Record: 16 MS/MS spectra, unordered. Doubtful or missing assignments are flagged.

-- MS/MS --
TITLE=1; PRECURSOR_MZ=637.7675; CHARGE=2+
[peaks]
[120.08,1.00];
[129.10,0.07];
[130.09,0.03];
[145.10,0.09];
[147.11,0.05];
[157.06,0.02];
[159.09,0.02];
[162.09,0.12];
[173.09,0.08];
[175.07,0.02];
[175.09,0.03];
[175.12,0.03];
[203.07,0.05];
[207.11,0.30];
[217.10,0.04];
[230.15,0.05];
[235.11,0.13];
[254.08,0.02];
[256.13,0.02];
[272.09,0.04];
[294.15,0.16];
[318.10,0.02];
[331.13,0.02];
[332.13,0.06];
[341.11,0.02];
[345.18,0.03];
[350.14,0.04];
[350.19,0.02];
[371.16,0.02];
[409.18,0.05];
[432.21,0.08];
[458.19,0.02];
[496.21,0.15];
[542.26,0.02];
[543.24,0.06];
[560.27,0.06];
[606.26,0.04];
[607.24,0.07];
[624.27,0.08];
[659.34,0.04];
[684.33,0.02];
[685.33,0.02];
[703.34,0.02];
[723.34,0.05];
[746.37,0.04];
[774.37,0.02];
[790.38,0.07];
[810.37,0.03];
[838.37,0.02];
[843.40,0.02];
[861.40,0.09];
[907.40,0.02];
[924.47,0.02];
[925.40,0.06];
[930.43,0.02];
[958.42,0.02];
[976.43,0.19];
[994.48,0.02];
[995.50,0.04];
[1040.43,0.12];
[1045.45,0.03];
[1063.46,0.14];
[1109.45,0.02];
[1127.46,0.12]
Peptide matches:
  FSDS[Formyl]SVQSDM[Oxidation]K, probability 55%
  FSDSS[Formyl]VQSDM[Oxidation]K, probability 30%
Too few site-determining ions to place the modification firmly.
What each peak is (top candidate):
ion	m/z
y1	147.11
y2	294.15
y3	409.18
y4	496.21
y5	624.27
y6	723.34
y7	810.37
y8	925.40
y9	1040.43
y10	1127.46
b2	235.11
b3	350.14
y1-H2O	129.10
y1-NH3	130.09
y2-CH4SO	230.15
y3-CH4SO	345.18
y4-CH4SO	432.21
y5-CH4SO	560.27
y5-H2O	606.26
y5-NH3	607.24
y6-CH4SO	659.34
y7-CH4SO	746.37
y8-CH4SO	861.40
y8-H2O	907.40
y9-CH4SO	976.43
y10-CH4SO	1063.46
y10-H2O	1109.45
b2-H2O	217.10
b3-H2O	332.13
a2	207.11
internal-SD-CO	175.07
internal-SD	203.07
internal-QSD	331.13
imm F	120.08

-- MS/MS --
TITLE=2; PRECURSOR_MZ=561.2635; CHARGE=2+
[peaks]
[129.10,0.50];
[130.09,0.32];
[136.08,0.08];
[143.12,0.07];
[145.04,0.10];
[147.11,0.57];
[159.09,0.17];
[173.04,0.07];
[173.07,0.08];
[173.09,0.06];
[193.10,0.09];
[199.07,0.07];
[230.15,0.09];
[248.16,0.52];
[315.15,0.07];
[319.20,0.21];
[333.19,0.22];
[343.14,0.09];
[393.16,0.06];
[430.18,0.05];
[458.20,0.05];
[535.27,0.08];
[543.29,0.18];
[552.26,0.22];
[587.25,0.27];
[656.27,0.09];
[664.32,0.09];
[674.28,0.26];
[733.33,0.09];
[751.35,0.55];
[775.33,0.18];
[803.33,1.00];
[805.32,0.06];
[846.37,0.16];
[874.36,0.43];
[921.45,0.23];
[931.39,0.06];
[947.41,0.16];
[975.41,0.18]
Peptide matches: no peptide assigned

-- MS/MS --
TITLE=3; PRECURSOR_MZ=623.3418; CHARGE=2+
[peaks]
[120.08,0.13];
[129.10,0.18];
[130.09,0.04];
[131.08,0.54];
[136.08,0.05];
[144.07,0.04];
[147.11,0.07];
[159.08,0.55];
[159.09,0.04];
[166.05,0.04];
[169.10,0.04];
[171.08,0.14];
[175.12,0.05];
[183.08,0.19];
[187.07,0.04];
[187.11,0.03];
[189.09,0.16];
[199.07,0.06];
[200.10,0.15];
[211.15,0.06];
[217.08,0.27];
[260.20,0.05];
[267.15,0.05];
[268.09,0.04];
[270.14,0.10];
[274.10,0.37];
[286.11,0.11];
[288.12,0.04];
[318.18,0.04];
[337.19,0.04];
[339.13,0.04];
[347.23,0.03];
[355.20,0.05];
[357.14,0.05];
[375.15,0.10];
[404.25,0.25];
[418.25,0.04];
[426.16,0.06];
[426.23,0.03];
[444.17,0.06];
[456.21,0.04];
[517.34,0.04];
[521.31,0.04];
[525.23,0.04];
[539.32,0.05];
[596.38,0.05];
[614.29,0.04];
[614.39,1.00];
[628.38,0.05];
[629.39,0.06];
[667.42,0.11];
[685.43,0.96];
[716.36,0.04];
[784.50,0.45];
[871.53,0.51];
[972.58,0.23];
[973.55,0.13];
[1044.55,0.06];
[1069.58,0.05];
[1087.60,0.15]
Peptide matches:
  SADTSVAPLGSLK, probability 99%
What each peak is:
ion	m/z
y1	147.11
y2	260.20
y3	347.23
y4	404.25
y5	517.34
y6	614.39
y7	685.43
y8	784.50
y9	871.53
y10	972.58
y11	1087.60
b2	159.08
b3	274.10
b4	375.15
y1-H2O	129.10
y1-NH3	130.09
y6-H2O	596.38
y7-H2O	667.42
y11-H2O	1069.58
b4-H2O	357.14
b5-H2O	444.17
b7-H2O	614.29
a2	131.08
internal-AP	169.10
internal-TS-H2O	171.08
internal-AD	187.07
internal-SV	187.11
internal-TS	189.09
internal-DT-H2O	199.07
internal-PL	211.15
internal-DT	217.08
internal-ADT	288.12
internal-SVAP	355.20

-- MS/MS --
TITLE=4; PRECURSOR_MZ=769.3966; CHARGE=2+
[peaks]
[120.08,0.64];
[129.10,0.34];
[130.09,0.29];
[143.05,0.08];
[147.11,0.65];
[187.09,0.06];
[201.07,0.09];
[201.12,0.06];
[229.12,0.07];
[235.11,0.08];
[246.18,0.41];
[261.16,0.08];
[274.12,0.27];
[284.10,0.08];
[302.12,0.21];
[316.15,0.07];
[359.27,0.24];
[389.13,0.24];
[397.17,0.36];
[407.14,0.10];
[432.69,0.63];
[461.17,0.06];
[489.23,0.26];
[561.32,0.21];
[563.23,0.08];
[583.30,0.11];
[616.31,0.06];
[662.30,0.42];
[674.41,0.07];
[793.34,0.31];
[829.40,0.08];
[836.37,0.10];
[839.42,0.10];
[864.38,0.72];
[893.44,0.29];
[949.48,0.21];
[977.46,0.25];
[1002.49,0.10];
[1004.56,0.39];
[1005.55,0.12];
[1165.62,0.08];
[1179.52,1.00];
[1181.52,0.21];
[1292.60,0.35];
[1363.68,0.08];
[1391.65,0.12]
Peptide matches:
  M[Oxidation]AS[Dehydrated]FVGAMAISDLVK, probability 75%
  anything else, probability 25%
What each peak is:
ion	m/z
y1	147.11
y2	246.18
y3	359.27
y5	561.32
y6	674.41
y10	1004.56
b7	662.30
b8	793.34
b9	864.38
b10	977.46
b12	1179.52
b13	1292.60
b14	1391.65
y1-H2O	129.10
y1-NH3	130.09
b2-H2O	201.07
a14	1363.68
internal-IS	201.12
internal-DL	229.12
internal-AMA	274.12
imm F	120.08

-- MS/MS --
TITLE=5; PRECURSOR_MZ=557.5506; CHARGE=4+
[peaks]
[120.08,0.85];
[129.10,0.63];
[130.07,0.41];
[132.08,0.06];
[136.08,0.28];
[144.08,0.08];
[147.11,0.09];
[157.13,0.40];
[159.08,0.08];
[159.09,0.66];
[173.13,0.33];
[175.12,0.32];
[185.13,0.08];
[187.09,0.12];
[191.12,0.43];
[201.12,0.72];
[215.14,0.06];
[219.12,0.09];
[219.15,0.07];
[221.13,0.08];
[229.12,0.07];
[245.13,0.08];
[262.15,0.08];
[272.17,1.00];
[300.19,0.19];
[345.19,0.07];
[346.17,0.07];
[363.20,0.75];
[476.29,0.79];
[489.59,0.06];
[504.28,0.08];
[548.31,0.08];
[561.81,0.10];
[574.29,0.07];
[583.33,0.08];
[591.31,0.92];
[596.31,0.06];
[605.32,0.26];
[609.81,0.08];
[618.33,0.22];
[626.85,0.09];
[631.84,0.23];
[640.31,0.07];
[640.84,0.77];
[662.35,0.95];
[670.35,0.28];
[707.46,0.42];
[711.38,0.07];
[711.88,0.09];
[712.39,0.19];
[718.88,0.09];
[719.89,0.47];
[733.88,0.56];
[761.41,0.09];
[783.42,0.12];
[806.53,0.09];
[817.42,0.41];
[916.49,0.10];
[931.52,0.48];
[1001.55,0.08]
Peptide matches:
  KLFDERPHVSAWVADITSR, probability 99%
What each peak is:
ion	m/z
y1	175.12
y2	262.15
y3	363.20
y4	476.29
y5	591.31
y6	662.35
y7	761.41
y13^2+	719.89
b4	504.28
b9^2+	561.81
b10^2+	605.32
b11^2+	640.84
b12^2+	733.88
b12^3+	489.59
b13^2+	783.42
y2-NH3	245.13
y3-H2O	345.19
y3-NH3	346.17
y5-NH3	574.29
y13-NH3^2+	711.38
b10-H2O^2+	596.31
b11-H2O^2+	631.84
internal-SA	159.08
internal-DI-CO	201.12
internal-IT	215.14
internal-DI	229.12
imm F	120.08
imm W	159.09
y13-NH3^2+ isotope	711.88

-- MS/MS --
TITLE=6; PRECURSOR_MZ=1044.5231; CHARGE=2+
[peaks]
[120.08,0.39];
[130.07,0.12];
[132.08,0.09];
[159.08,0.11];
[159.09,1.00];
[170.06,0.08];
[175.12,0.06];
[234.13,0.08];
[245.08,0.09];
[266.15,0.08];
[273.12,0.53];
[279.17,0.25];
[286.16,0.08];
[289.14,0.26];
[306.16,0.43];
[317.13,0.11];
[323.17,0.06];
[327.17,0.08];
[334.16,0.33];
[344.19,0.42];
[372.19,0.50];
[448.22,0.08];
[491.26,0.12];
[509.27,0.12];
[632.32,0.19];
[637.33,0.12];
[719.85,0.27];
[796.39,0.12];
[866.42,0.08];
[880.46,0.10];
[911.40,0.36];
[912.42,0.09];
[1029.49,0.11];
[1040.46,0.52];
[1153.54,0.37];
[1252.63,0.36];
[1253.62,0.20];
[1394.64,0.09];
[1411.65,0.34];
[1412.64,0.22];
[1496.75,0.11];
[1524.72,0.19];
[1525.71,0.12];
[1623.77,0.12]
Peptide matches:
  TGNVPPAGSVSAEDELVWFL, probability 90%
What each peak is:
ion	m/z
y2	279.17
b2	159.08
b3	273.12
b4	372.19
b7	637.33
b10	880.46
b15	1411.65
b16	1524.72
b17	1623.77
b15-NH3	1394.64
a4	344.19
internal-PPA	266.15
internal-PPAG	323.17
internal-PPAGSV	509.27
imm F	120.08
imm W	159.09

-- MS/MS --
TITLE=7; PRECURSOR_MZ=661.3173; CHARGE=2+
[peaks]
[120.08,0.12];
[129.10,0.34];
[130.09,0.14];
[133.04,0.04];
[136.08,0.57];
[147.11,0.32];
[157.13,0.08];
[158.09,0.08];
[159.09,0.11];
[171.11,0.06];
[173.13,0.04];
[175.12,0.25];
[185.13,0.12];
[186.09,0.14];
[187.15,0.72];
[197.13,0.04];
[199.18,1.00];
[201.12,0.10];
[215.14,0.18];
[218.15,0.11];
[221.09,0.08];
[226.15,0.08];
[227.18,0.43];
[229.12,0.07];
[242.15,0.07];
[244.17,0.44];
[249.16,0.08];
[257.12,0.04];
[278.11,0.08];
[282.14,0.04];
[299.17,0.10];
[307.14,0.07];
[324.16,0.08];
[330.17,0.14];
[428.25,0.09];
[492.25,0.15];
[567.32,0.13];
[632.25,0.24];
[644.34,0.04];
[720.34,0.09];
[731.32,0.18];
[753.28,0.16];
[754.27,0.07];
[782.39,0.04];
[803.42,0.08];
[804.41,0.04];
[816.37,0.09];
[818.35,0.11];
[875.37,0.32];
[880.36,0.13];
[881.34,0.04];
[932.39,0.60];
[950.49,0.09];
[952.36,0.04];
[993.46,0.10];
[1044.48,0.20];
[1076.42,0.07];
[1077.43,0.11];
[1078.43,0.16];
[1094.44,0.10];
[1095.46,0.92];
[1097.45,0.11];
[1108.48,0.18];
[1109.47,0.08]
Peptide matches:
  IIYGGSVN[Ammonia-loss]GGNC[Carbamidomethyl]K, probability 35%
  IIYGGSVNGGN[Ammonia-loss]C[Carbamidomethyl]K, probability 35%
  anything else, probability 30%
Too few site-determining ions to place the modification firmly.
What each peak is (top candidate):
ion	m/z
y1	147.11
y2	307.14
y6	632.25
y7	731.32
y8	818.35
y9	875.37
y10	932.39
y11	1095.46
b2	227.18
y1-H2O	129.10
y1-NH3	130.09
y11-NH3	1078.43
a2	199.18
internal-YG	221.09
internal-YGG	278.11
imm C(cam)	133.04
imm Y	136.08

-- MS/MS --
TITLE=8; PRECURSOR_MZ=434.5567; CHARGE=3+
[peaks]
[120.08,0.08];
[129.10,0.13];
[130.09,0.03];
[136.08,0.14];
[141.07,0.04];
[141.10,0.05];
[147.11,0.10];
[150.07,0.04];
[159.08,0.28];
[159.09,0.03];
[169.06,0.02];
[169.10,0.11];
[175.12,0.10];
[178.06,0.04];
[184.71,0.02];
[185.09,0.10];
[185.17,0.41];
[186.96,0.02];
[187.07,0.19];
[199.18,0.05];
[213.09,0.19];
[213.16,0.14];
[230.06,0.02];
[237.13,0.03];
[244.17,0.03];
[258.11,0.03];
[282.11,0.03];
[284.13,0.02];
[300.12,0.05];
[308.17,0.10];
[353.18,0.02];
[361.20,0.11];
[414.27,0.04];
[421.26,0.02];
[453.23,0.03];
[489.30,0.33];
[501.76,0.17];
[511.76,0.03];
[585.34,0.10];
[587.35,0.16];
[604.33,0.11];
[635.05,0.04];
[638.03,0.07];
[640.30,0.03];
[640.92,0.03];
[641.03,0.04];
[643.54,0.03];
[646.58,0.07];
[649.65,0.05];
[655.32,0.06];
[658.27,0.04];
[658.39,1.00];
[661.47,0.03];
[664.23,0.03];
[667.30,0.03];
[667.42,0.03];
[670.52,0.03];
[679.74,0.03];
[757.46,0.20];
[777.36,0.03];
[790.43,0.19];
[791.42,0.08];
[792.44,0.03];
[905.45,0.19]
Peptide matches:
  DALPDSVDWRK, probability 99%
What each peak is:
ion	m/z
y1	147.11
y3	489.30
y4	604.33
y6	790.43
y7	905.45
y7^2+	453.23
y8^2+	501.76
b2	187.07
y1-H2O	129.10
y1-NH3	130.09
b2-H2O	169.06
a2	159.08
internal-PDS-H2O	282.11
internal-PDS	300.12
imm W	159.09

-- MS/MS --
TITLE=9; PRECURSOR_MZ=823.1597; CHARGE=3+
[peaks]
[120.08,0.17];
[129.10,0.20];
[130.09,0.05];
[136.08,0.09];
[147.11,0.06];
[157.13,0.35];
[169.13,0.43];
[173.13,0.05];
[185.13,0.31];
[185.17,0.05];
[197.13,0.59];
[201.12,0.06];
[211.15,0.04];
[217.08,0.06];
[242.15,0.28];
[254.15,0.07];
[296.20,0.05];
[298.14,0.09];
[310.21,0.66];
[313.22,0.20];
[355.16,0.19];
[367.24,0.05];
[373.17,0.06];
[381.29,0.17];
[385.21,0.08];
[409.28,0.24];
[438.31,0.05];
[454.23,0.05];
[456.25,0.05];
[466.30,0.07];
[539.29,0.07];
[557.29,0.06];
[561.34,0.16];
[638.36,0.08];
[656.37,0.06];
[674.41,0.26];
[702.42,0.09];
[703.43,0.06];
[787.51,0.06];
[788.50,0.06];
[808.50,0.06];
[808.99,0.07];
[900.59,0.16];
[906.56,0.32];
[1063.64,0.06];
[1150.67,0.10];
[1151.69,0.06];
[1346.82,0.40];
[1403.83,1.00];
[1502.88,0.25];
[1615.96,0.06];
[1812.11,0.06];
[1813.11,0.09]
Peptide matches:
  ALGVDTVPVLVGPVSYLLLSK[Carbamidomethyl]AAK, probability 70%
  anything else, probability 30%
What each peak is:
ion	m/z
y1	147.11
y5	561.34
y6	674.41
y7	787.51
y8	900.59
y9	1063.64
y10	1150.67
y12	1346.82
y13	1403.83
y13^2+	702.42
y14	1502.88
y15	1615.96
y15^2+	808.50
y17	1812.11
y17^2+	906.56
b2	185.13
b3	242.15
b5	456.25
b6	557.29
b7	656.37
y1-H2O	129.10
y1-NH3	130.09
y2-NH3	201.12
b6-H2O	539.29
b7-H2O	638.36
a2	157.13
internal-VP-CO	169.13
internal-VP	197.13
internal-DT	217.08
internal-VGP	254.15
internal-VPV	296.20
internal-PVL	310.21
internal-LVGP	367.24
internal-GVDT	373.17
internal-LGVD	385.21
internal-VPVL	409.28
internal-PVLVG	466.30
imm Y	136.08
y15^2+ isotope	808.99
y17 isotope	1813.11

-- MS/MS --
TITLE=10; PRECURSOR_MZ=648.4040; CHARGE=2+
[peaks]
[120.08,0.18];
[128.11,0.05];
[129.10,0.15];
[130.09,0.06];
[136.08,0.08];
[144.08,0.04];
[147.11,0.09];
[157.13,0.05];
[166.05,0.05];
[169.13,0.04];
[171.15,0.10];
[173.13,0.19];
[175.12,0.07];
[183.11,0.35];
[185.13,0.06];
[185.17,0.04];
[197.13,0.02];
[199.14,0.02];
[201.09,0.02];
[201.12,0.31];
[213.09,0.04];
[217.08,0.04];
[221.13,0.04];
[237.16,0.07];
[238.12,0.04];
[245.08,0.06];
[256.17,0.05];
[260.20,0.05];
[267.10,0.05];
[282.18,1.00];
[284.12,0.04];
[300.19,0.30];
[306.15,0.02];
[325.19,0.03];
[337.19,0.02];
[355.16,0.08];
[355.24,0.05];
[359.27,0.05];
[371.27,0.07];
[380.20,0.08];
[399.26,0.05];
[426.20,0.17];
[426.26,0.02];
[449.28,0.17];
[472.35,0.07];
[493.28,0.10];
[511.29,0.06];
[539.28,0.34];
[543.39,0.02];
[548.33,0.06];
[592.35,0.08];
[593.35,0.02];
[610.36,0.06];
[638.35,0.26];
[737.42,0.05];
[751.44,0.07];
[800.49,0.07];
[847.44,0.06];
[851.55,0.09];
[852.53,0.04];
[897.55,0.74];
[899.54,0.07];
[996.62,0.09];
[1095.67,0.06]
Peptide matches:
  VTVVPS[Formyl]AAALVIK, probability 85%
  anything else, probability 15%
What each peak is:
ion	m/z
y1	147.11
y2	260.20
y3	359.27
y4	472.35
y5	543.39
y8	800.49
y9	897.55
y9^2+	449.28
y10	996.62
y11	1095.67
b2	201.12
b3	300.19
b4	399.26
y1-H2O	129.10
y1-NH3	130.09
b2-H2O	183.11
b3-H2O	282.18
a2	173.13
a4	371.27
internal-AL-CO	157.13
internal-VP-CO	169.13
internal-VV-CO	171.15
internal-AL	185.13
internal-VP	197.13
internal-VV	199.14
internal-PS[Formyl]	213.09
internal-AAL	256.17
internal-PS[Formyl]A	284.12
internal-PS[Formyl]AA	355.16
internal-AALV	355.24
internal-PS[Formyl]AAA	426.20
internal-PS[Formyl]AAAL	539.28

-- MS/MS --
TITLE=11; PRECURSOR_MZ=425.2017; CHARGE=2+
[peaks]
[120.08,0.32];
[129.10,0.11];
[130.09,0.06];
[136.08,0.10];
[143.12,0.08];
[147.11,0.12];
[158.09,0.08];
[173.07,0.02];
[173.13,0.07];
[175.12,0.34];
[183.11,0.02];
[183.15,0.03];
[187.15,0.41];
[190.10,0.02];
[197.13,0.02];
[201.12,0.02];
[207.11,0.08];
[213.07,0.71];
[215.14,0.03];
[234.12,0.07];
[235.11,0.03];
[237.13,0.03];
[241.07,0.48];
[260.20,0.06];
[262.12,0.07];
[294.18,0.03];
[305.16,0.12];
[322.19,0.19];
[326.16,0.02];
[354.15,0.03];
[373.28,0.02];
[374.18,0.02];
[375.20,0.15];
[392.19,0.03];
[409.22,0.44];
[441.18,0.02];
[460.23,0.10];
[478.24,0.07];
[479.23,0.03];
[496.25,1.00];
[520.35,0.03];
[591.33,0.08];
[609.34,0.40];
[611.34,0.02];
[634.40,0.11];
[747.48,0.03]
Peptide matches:
  C[Pyro-carbamidomethyl]PLSSFR, probability 75%
  anything else, probability 25%
What each peak is:
ion	m/z
y1	175.12
y2	322.19
y3	409.22
y4	496.25
y5	609.34
b2	241.07
b3	354.15
b4	441.18
y1-NH3	158.09
y2-NH3	305.16
y3-NH3	392.19
y4-H2O	478.24
y4-NH3	479.23
y5-H2O	591.33
a2	213.07
a3	326.16
internal-LS-CO	173.13
internal-LS-H2O	183.11
internal-LS	201.12
internal-SF-CO	207.11
internal-SF	235.11
imm F	120.08

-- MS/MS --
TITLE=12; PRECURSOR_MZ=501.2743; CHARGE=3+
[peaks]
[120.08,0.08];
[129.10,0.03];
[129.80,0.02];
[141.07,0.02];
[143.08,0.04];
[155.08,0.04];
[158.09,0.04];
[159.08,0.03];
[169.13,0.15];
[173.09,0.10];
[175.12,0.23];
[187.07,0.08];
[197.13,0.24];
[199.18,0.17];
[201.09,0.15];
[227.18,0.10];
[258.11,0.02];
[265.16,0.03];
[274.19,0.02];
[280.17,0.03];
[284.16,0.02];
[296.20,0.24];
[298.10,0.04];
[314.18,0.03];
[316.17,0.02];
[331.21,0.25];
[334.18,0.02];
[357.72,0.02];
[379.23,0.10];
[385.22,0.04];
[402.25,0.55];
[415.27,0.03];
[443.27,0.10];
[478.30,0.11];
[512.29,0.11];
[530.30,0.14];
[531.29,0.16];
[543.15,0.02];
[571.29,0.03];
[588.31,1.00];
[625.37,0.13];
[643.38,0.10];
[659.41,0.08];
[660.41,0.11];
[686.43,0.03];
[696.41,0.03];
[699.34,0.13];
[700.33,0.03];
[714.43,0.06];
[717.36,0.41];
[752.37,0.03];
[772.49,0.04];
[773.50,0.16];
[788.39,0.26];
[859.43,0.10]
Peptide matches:
  PVVFSLAAEGEAGVR, probability 99%
What each peak is:
ion	m/z
y1	175.12
y2	274.19
y3	331.21
y4	402.25
y5	531.29
y6	588.31
y7	717.36
y8	788.39
y9	859.43
b2	197.13
b3	296.20
b4	443.27
b5	530.30
b6	643.38
b7	714.43
y1-NH3	158.09
y3-NH3	314.18
y4-NH3	385.22
y6-NH3	571.29
y7-H2O	699.34
y7-NH3	700.33
b5-H2O	512.29
b6-H2O	625.37
b7-H2O	696.41
a2	169.13
a4	415.27
a7	686.43
internal-AA	143.08
internal-EG-CO	159.08
internal-AE-CO	173.09
internal-EG	187.07
internal-AE	201.09
internal-AEG	258.11
internal-VFS-H2O	316.17
internal-VFS	334.18
imm F	120.08

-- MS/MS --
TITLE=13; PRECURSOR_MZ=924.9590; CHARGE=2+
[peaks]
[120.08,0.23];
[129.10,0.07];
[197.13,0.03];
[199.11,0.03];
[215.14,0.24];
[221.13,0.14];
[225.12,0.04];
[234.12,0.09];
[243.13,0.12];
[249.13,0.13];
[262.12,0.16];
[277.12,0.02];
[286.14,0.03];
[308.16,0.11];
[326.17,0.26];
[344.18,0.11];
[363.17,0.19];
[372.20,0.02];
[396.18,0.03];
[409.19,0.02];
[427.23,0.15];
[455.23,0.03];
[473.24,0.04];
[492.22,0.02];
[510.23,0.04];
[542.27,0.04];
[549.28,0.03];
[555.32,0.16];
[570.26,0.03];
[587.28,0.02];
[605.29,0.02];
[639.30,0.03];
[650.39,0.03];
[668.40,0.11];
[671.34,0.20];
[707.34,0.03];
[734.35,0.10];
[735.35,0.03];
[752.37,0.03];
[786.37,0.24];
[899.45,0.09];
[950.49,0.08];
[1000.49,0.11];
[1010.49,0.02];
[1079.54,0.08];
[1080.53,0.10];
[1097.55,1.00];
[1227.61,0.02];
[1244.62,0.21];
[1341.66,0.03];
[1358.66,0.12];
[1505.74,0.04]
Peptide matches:
  EITFNFPTIDKLD[Dehydrated]GQE, probability 50%
  EITFNFPTIDKLDGQE[Dehydrated], probability 35%
  anything else, probability 15%
Too few site-determining ions to place the modification firmly.
What each peak is (top candidate):
ion	m/z
y6	671.34
y7	786.37
y8	899.45
y9	1000.49
y10	1097.55
y10^2+	549.28
y11	1244.62
y12	1358.66
y13	1505.74
b2	243.13
b3	344.18
b5	605.29
b6	752.37
y10-H2O	1079.54
y10-NH3	1080.53
y11-NH3	1227.61
y12-NH3	1341.66
b2-H2O	225.12
b3-H2O	326.17
b4-H2O	473.24
b5-H2O	587.28
b6-H2O	734.35
b6-NH3	735.35
a2	215.14
internal-PT	199.11
internal-TF-CO	221.13
internal-FN-CO	234.12
internal-TF	249.13
internal-FN	262.12
internal-TFN	363.17
internal-FNF	409.19
internal-PTIDK	555.32
internal-PTIDKL	668.40
imm F	120.08

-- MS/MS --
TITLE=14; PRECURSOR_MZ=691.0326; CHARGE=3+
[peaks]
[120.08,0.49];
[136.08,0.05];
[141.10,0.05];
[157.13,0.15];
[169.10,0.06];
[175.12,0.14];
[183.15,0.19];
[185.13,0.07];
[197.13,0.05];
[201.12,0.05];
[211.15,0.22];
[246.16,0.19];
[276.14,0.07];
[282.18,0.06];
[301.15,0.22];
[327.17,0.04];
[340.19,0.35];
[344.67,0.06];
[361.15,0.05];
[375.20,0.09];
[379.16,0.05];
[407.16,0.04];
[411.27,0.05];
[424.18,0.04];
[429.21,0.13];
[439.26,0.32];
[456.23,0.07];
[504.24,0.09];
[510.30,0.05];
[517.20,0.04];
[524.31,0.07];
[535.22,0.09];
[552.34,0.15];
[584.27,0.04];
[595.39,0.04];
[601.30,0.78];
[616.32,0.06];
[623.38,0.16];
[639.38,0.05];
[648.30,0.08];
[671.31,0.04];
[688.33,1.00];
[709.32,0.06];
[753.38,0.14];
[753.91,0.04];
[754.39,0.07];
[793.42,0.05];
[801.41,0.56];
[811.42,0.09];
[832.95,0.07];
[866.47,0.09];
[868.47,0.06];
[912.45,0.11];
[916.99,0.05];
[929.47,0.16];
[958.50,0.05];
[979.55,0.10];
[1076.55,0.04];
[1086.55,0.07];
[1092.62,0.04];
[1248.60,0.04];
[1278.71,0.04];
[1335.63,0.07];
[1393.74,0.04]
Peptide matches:
  ALPLEVISN[Deamidated]GFQISPEEAR, probability 95%
What each peak is:
ion	m/z
y1	175.12
y2	246.16
y3	375.20
y4	504.24
y5	601.30
y5^2+	301.15
y6	688.33
y6^2+	344.67
y7	801.41
y8	929.47
y9	1076.55
y11	1248.60
y12	1335.63
b2	185.13
b3	282.18
b5	524.31
b6	623.38
y5-NH3	584.27
y6-NH3	671.31
y8-NH3	912.45
y8-H2O^2+	456.23
a2	157.13
a6	595.39
internal-LP-CO	183.15
internal-IS	201.12
internal-LP	211.15
internal-FQ	276.14
internal-PLE	340.19
internal-SN[Deamidated]GF	407.16
internal-PLEV	439.26
internal-PLEVI	552.34
internal-PLEVIS	639.38
imm F	120.08

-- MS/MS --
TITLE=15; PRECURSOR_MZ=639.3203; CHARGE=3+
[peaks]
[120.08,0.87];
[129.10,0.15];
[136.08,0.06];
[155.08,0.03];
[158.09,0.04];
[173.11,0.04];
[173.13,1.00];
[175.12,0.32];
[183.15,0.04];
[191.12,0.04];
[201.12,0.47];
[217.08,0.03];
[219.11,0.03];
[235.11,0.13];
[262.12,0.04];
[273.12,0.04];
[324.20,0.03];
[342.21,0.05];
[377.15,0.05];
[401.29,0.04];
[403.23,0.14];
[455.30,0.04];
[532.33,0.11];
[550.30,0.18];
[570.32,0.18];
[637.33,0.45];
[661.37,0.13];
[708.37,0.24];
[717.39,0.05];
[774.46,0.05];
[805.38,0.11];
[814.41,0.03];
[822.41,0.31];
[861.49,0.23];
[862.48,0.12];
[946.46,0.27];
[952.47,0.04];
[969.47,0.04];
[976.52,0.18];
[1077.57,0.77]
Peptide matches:
  KNVLDFNDFNASFLDR as its M+1 isotope, probability 99%
What each peak is:
ion	m/z
y1	175.12
y3	403.23
y4	550.30
y5	637.33
y6	708.37
y7	822.41
y8	969.47
b3	342.21
b4	455.30
b5	570.32
b6	717.39
b8	946.46
y1-NH3	158.09
y2-NH3	273.12
y7-NH3	805.38
y8-NH3	952.47
b3-H2O	324.20
b7-NH3	814.41
internal-SF	235.11
internal-FN	262.12
internal-DFN	377.15
imm F	120.08

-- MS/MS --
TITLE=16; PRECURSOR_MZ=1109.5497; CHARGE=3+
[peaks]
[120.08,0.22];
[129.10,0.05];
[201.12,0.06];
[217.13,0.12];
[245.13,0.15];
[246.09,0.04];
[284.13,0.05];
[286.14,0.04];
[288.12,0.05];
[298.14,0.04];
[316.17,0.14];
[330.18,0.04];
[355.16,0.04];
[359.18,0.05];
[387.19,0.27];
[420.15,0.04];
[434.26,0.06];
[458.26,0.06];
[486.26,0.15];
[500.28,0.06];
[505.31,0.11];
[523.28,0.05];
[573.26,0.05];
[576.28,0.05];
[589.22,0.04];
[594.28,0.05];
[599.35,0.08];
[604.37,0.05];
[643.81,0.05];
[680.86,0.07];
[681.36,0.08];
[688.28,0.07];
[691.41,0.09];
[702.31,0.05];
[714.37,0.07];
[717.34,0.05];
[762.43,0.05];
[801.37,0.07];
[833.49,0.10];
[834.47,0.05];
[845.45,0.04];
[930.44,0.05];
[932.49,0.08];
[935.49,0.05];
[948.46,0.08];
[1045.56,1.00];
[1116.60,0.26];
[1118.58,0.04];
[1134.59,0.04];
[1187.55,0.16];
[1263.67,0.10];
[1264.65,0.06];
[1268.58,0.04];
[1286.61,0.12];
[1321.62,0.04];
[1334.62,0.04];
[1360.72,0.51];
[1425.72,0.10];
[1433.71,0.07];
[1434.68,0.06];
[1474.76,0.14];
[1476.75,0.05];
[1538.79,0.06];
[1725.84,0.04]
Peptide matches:
  VTDAVLDSEQEVFISSMNPFAPDAASVASSIK as its M+1 isotope, probability 99%
What each peak is:
ion	m/z
y4	434.26
y5	505.31
y6	604.37
y7	691.41
y8	762.43
y9	833.49
y11	1045.56
y11^2+	523.28
y12	1116.60
y13	1263.67
y14	1360.72
y14^2+	680.86
y15	1474.76
y22^2+	1134.59
b2	201.12
b4	387.19
b5	486.26
b6	599.35
b7	714.37
b9	930.44
b11	1187.55
b12	1286.61
b13	1433.71
y1-H2O	129.10
b3-H2O	298.14
b12-H2O	1268.58
a5	458.26
internal-PF-CO	217.13
internal-PF	245.13
internal-MN	246.09
internal-APD	284.13
internal-DAV	286.14
internal-TDA	288.12
internal-PFA	316.17
internal-APDA	355.16
internal-SSMN	420.15
imm F	120.08
y14^2+ isotope	681.36

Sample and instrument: The sample under study is from Arabidopsis thaliana. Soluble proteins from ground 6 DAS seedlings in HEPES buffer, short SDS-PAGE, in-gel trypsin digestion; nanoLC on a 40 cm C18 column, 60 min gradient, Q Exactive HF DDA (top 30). The protease used was trypsin.